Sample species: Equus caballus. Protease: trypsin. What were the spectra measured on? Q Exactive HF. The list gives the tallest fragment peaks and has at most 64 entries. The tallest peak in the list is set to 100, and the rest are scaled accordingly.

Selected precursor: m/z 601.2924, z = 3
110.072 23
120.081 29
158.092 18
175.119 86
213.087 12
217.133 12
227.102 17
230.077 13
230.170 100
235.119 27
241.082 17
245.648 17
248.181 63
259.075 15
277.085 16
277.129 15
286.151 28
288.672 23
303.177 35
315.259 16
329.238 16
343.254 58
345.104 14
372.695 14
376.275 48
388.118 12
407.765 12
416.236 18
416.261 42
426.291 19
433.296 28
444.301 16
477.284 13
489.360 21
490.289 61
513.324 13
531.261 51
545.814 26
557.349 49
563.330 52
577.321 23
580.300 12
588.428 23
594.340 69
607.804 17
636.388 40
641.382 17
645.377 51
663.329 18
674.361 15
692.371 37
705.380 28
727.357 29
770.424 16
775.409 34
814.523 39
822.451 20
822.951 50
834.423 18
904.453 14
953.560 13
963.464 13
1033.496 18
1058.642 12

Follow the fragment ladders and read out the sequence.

The neutral mass of the precursor (m/z 601.2924, 3+) is 1800.855 Da.

y-ion ladder, read starting at the C-terminus, from H2O plus a proton (19.018):
y1 175.119: +156.101 = R
y2 303.177: +128.058 = Q
y3 416.261: +113.084 = L/I
y4 563.330: +147.069 = F
y5 692.371: +129.041 = E
End of the y ladder to MH+: 1109.49 = an unresolved gap

b fragments, read from the N-terminus, starting with one proton (1.007):
b1 343.254: +342.247 = L/I with the terminal +229.16
b2 490.289: +147.035 = M(+15.99)
b3 577.321: +87.032 = S
b4 705.380: +128.059 = Q
b5 834.423: +129.043 = E
b6 963.464: +129.041 = E

b 963.464 plus y 692.371 differs from the neutral mass plus two protons by 147.03 = M(+15.99)

Matched peptide: (+229.16)-LM(+15.99)SQEEM(+15.99)EFIQR. Calculated mass: 1800.859 Da. The masses do not tell L from I, so that choice is not read from the ladders.

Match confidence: 99%
Ions assigned: 175.119 [y1]; 303.177 [y2]; 416.261 [y3]; 563.330 [y4]; 692.371 [y5]; 343.254 [b1]; 490.289 [b2]; 577.321 [b3]; 705.380 [b4]; 834.423 [b5]; 963.464 [b6]; 158.092 [y1-17]; 286.151 [y2-17]; 674.361 [y5-18]; 775.409 [y6-64]; 904.453 [y7-64]; 1033.496 [y8-64]; 426.291 [b2-64]; 513.324 [b3-64]; 641.382 [b4-64]; 770.424 [b5-64]; 315.259 [a1]; 120.081 [imm(F)]; 230.170 [cleaved tag]